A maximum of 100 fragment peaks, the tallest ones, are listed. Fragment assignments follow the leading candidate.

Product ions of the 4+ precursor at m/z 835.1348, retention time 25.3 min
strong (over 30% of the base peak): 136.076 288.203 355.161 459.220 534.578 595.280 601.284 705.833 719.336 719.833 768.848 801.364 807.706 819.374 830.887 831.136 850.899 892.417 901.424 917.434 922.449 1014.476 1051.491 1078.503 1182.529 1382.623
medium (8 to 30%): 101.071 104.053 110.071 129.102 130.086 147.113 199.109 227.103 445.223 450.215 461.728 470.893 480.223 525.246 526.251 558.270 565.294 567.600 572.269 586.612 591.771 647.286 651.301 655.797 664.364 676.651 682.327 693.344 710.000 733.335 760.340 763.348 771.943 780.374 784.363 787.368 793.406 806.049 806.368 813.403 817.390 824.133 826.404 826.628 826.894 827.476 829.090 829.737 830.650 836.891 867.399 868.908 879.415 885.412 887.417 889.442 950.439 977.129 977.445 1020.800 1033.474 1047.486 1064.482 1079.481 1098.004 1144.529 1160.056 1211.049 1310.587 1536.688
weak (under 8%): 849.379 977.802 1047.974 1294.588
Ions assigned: 147.113 y1, 565.294 y4, 664.364 y5, 793.406 y6, 922.449 y7, 461.728 y7^2+, 1051.491 y8, 526.251 y8^2+, 1182.529 y9, 591.771 y9^2+, 1310.587 y10, 655.797 y10^2+, 1536.688 y12, 768.848 y12^2+, 819.374 y13^2+, 868.908 y14^2+, 950.439 y15^2+, 1047.486 y17^2+, 1098.004 y18^2+, 1211.049 y20^2+, 807.706 y20^3+, 693.344 b6, 780.374 b7, 917.434 b8, 459.220 b8^2+, 1014.476 b9, 572.269 b10^2+, 651.301 b12^2+, 719.833 b13^2+, 480.223 b13^3+, 801.364 b14^2+, 534.578 b14^3+, 850.899 b15^2+, 567.600 b15^3+, 901.424 b16^2+, 601.284 b16^3+, 676.651 b18^3+, 1078.503 b19^2+, 719.336 b19^3+, 1020.800 b26^3+, 1064.482 b27^3+, 130.086 y1-NH3, 1033.474 y8-H2O, 647.286 y10-NH3^2+, 760.340 y12-NH3^2+, 763.348 b7-NH3, 450.215 b8-H2O^2+, 892.417 b16-H2O^2+, 129.102 a2, 889.442 a8, 830.887 precursor-NH3^4+, 199.109 TP internal, 227.103 PE internal, 355.161 PEQ internal, 101.071 imm Q, 104.053 imm M, 110.071 imm H, 136.076 imm Y, 831.136 precursor-NH3^4+ 13C
Peptide: GVNRHESHPETGHYVTPEQMEEEVRMMK
Confidence in the match: confident, 99%
PTMs: none
Formula: C139H217N43O47S3
Monoisotopic mass: 3336.5074 Da
Explained intensity: 73%
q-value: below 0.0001
Source protein: beta-galactosidase (Amuc_0824, B2UQC2)
Taxon: Akkermansia muciniphila
Residues whose order the peaks leave open: G1-E6, P17-E18, R25-M26

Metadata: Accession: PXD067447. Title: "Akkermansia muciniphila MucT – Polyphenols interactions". This sample is of Akkermansia muciniphila ATCC BAA-835 origin. The sample: strain: MucT (ATCC BAA-835); material: cells; medium: basal medium; treatment: vehicle control; time: 21 h. Digestion was done with trypsin. Instrument: Orbitrap Exploris 480 (fragmentation by HCD).